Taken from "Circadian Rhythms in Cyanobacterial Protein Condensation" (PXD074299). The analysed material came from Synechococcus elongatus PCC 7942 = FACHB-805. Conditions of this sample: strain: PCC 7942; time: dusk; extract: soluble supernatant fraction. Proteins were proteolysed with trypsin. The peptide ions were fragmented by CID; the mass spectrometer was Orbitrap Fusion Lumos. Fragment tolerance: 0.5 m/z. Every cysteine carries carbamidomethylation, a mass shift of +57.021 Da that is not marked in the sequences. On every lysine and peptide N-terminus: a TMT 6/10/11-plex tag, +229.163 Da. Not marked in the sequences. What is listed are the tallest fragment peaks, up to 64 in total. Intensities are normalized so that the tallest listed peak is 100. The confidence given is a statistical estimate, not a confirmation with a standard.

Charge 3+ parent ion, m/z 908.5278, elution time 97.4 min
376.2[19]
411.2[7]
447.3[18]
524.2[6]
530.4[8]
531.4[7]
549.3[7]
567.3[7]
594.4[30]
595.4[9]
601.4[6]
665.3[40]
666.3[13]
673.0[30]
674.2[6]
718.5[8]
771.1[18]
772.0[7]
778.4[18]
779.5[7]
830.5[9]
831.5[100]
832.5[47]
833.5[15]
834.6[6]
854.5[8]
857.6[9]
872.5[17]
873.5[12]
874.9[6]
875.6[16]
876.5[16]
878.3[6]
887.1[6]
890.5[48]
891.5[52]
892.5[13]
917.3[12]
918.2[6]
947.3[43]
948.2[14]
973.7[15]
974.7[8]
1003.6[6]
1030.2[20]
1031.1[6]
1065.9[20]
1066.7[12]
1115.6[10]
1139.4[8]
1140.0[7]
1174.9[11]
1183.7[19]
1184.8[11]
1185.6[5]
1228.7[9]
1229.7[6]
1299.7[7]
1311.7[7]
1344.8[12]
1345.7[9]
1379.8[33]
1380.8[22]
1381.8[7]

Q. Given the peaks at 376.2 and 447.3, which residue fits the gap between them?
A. The observed gap, 71.1, agrees with the residue mass of alanine (A), 71.0.

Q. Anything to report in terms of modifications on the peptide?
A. Yes. Present: oxidation on M19.

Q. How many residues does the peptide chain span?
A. Residues: 21.

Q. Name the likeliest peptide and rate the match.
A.
  LMLMIPGPTPVPEQVLLAM(ox)AK [99%]

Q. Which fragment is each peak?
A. 831.5 b5, 891.5 y6, 832.5 b5 M+1, 947.3 y16^2+, 665.3 y4, 1379.8 b11, 594.4 y3, 673.0 y10^2+, 1380.8 b11 M+1, 1065.9 b18^2+, 1030.2 b17^2+, 1183.7 b9, 376.2 y1, 447.3 y2, 778.4 y5, 771.1 y12^2+, 973.7 b16^2+, 892.5 y6 M+1, 666.3 y4 M+1, 1344.8 y10, 917.3 b15^2+, 1174.9 b20^2+, 1184.8 b9 M+1, 1345.7 y10 M+1, 595.4 y3 M+1, 718.5 b4, 779.5 y5 M+1, 1003.6 y17^2+